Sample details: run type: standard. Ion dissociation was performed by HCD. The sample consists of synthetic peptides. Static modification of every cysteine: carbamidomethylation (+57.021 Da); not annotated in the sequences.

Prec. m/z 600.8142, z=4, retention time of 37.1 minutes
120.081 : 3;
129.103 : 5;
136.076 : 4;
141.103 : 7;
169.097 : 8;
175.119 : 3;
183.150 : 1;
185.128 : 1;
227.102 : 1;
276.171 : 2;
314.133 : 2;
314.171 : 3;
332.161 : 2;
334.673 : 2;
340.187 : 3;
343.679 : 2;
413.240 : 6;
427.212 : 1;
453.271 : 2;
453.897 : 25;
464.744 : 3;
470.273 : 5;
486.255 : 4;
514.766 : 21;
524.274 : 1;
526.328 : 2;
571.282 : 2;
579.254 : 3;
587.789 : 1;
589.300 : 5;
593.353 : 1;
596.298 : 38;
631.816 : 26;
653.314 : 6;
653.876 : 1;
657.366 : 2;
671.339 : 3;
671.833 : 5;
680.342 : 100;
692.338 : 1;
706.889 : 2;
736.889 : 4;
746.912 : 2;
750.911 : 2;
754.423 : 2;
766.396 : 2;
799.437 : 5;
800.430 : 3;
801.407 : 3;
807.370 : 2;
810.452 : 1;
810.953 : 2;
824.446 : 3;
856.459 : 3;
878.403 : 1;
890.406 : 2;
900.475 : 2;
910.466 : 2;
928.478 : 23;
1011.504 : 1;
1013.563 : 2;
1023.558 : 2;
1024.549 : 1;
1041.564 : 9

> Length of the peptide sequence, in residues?
Residues: 23.

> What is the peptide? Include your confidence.
KFPESPLEIPAYGGGSGSRPPTR
Reliability: 99%
Alternative assignments: none

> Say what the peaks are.
immonium F = 120.08 | immonium Y = 136.08 | int. PA-CO = 141.10 | int. PA = 169.10 | y1 = 175.12 | int. PE = 227.10 | b2 = 276.17 | int. PES = 314.13 | int. PAY = 332.16 | b6-H2O^2+ = 334.67 | int. PLE = 340.19 | b6^2+ = 343.68 | int. PLEI = 453.27 | y14^3+ = 453.90 | b8^2+ = 464.74 | y4 = 470.27 | y10^2+ = 486.26 | y11^2+ = 514.77 | int. PESPL = 524.27 | b5-H2O = 571.28 | y12-NH3^2+ = 587.79 | b5 = 589.30 | y12^2+ = 596.30 | y13^2+ = 631.82 | int. PESPLE = 653.31 | y14-H2O^2+ = 671.34 | y14-NH3^2+ = 671.83 | y14^2+ = 680.34 | y15^2+ = 736.89 | b7 = 799.44 | y16^2+ = 801.41 | b8-H2O = 910.47 | b8 = 928.48 | y11-NH3 = 1011.50 | a9 = 1013.56 | b9-H2O = 1023.56 | b9 = 1041.56

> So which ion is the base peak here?
The ion at m/z 680.342 is y14^2+, corresponding to the last 14 residues (PAYGGGSGSRPPTR), charge 2+.

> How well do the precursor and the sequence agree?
+1.8 ppm, based on a calculated m/z of 600.8131.